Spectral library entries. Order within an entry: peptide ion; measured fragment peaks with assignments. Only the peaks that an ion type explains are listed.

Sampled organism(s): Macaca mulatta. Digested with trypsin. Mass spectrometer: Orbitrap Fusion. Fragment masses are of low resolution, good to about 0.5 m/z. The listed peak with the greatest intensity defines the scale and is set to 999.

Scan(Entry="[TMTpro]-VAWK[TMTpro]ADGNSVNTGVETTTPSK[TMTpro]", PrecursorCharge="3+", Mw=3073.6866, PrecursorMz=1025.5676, peak_list={635.4: (999, "y3"), 640.4: (499, "b6++"), 636.4: (306, "y3 13C"), 1220.7: (305, "b18++"), 736.4: (299, "y4"), 1004.6: (296, "b14++"), 1211.6: (278, "b18-H2O++"), 1069.1: (250, "b15++"), 1067.6: (246, "y7"), 938.6: (231, "y6"), 1170.6: (206, "b17++"), 876.0: (196, "b11++"), 1119.6: (174, "b16++"), 819.0: (168, "b10++"), 837.5: (164, "y5"), 926.5: (161, "b12++"), 1797.0: (156, "y15 13C"), 1438.7: (154, "y11"), 1223.7: (152, "y9"), 1795.9: (150, "y15"), 955.0: (134, "b13++"), 1279.7: (130, "b6"), 810.0: (115, "b10-H2O++")})
ID confidence: high

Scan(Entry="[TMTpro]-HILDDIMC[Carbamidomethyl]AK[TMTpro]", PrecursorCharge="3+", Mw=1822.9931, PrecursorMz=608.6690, peak_list={506.3: (999, "b6++"), 571.8: (733, "b7++"), 682.4: (721, "y3"), 522.4: (670, "y2"), 651.9: (634, "b8++"), 451.3: (606, "y1"), 449.8: (504, "b5++"), 813.5: (458, "y4"), 687.4: (435, "b9++"), 1011.6: (194, "b6"), 683.4: (176, "y3 13C"), 407.2: (162, "y4++"), 814.5: (129, "y4 13C"), 1142.6: (121, "b7"), 341.7: (98, "y3++"), 523.3: (92, "y2 13C"), 1012.6: (87, "b6 13C"), 452.2: (86, "y1 13C")})
ID confidence: high